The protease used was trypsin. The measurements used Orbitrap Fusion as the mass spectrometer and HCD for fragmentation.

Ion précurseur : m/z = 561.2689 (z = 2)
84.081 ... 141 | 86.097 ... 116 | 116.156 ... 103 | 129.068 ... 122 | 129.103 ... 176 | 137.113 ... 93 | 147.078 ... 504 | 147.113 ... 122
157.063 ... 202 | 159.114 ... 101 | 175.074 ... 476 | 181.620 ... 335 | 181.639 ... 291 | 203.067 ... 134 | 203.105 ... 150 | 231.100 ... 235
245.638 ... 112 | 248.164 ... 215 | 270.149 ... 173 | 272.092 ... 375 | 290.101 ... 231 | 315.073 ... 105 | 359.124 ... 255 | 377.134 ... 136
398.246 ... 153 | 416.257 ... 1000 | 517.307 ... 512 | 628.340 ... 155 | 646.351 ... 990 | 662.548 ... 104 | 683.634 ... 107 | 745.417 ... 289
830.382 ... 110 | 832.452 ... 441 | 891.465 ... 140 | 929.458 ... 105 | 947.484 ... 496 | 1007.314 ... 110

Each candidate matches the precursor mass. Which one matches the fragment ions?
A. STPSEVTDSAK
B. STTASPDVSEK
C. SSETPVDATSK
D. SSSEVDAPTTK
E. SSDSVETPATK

Candidate E.

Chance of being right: 0.99
Ion assignments: y1 (147.113) | y2 (248.164) | y4 (416.257) | y5 (517.307) | y6 (646.351) | y7 (745.417) | y8 (832.452) | y9 (947.484) | b2 (175.074) | b3 (290.101) | b4 (377.134) | y1-H2O (129.103) | y4-H2O (398.246) | y6-H2O (628.340) | y9-H2O (929.458) | b2-H2O (157.063) | b3-H2O (272.092) | b4-H2O (359.124) | a2 (147.078) | int SD (203.067) | int ET-CO (203.105) | int ET (231.100) | int TPA (270.149) | imm(K-NH3) (84.081)